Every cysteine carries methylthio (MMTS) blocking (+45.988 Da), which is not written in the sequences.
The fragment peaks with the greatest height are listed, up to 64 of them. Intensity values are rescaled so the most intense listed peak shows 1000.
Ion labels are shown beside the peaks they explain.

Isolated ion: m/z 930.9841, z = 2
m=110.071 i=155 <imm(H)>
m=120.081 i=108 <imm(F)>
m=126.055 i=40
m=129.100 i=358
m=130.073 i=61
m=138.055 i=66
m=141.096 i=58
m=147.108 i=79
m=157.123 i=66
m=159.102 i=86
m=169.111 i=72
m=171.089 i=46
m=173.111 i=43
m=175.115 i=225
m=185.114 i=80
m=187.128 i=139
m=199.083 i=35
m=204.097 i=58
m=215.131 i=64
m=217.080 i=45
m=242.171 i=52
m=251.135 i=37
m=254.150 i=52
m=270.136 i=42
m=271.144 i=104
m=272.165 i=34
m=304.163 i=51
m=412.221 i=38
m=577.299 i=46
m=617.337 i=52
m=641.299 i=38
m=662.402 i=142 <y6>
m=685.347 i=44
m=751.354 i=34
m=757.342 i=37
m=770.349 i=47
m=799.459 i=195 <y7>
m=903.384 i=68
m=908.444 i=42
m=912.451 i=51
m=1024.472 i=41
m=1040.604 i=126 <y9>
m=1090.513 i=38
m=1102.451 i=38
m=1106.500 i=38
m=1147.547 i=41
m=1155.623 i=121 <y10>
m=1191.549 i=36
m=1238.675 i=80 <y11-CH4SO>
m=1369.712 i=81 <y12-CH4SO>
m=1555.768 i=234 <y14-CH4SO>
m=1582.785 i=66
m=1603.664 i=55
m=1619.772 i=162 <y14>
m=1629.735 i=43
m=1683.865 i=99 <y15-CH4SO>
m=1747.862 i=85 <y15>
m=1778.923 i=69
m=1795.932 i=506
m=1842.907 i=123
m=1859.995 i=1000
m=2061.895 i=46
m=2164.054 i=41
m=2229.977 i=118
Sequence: LKGEMM(ox)DLQHGGLFLR, 55% / LKGEM(ox)MDLQHGGLFLR, 35%
Too few site-determining ions to place the modification firmly.
Precursor neutral mass: 1859.954 Da

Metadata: The analysed material came from Acipenser baerii. Conditions of this sample: material: seminal plasma; treatment: LH-RH injection. The protease used was trypsin. Mass spectrometer: Orbitrap Exploris 480.